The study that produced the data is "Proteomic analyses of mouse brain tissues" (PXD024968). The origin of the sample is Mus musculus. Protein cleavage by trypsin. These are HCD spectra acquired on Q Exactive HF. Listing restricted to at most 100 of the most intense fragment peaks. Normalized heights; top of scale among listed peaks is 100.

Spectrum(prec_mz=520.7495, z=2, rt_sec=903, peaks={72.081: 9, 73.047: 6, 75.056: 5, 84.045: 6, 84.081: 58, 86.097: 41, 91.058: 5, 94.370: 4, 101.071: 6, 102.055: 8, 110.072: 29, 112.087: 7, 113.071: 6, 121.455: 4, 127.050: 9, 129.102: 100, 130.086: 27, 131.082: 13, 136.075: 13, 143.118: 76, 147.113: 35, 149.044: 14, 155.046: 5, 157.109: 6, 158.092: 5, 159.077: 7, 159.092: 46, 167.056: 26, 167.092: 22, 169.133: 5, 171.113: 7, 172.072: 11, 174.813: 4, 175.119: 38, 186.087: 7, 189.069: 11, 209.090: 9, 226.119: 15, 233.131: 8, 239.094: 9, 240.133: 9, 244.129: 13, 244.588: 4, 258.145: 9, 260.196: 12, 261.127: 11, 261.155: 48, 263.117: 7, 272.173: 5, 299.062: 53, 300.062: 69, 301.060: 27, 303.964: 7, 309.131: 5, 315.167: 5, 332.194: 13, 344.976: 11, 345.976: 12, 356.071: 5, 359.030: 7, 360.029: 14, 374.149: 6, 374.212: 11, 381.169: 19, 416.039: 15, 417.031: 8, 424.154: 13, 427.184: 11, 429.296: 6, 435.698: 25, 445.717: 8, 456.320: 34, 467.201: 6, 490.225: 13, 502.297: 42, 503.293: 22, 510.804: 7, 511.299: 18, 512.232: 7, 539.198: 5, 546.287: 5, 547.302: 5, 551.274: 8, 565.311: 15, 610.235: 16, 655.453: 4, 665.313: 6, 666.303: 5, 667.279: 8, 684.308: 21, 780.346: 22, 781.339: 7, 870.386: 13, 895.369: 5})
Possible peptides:
- GIWH[Carbamidomethyl]NDNK [highly likely]
Formula: C45H65N15O14 | Theoretical neutral mass: 1039.4835 Da | Precursor error: +0.9 ppm | Observed mass: 1039.484 Da
Peaks accounted for: 84.08 -> immonium K-NH3, 86.10 -> immonium L/I, 110.07 -> immonium H, 129.10 -> y1-H2O+, 130.09 -> y1-NH3+, 143.12 -> a2+, 147.11 -> y1+, 159.09 -> immonium W, 171.11 -> b2+, 244.13 -> y2-NH3+, 261.16 -> y2+, 427.18 -> y6-NH3++, 435.70 -> y6++, 490.23 -> y4+, 512.23 -> prec-NH3++, 551.27 -> b4+, 610.24 -> int(WH[Carbamidomethyl]ND), 665.31 -> b5+, 666.30 -> y5-H2O+, 667.28 -> y5-NH3+, 684.31 -> y5+, 780.35 -> b6+, 870.39 -> y6+